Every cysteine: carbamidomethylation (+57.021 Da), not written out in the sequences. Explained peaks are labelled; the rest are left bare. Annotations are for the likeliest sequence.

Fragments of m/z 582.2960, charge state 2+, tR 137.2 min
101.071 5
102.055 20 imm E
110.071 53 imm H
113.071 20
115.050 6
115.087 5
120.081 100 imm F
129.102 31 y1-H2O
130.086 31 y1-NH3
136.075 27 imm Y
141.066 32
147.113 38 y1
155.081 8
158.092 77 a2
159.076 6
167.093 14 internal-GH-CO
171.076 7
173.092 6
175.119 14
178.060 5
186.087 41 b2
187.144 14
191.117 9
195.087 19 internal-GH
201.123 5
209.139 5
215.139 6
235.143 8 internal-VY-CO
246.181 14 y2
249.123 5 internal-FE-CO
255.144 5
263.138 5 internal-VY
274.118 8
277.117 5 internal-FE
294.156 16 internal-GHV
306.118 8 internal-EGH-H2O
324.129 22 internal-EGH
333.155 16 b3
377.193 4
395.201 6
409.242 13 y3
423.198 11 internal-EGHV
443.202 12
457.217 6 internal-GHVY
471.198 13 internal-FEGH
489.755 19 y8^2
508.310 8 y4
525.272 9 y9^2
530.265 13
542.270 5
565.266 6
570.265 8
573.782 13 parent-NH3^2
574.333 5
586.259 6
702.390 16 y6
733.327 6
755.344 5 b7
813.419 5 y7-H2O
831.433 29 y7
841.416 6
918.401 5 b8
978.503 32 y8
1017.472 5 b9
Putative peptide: NAFEGHVYVK
Chance of being right: 99%
PTMs: none
Calculated monoisotopic mass: 1162.5771 Da
Share of listed intensity explained: 75%
Bonds covered: 8 of 9
From protein: Bm5273 (Bm5273, A0A0I9R321)
Measured neutral mass: 1162.577 Da

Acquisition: Sample: Brugia malayi. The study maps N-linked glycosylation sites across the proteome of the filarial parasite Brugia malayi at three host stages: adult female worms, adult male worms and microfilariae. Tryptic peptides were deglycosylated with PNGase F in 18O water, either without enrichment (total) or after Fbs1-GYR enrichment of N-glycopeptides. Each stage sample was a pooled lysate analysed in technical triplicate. Sample details: material: whole worms; time: adult male; treatment: PNGase F deglycosylation in 18O water; extract: total tryptic peptides (no enrichment). Protease: trypsin. Instrument used: Q Exactive.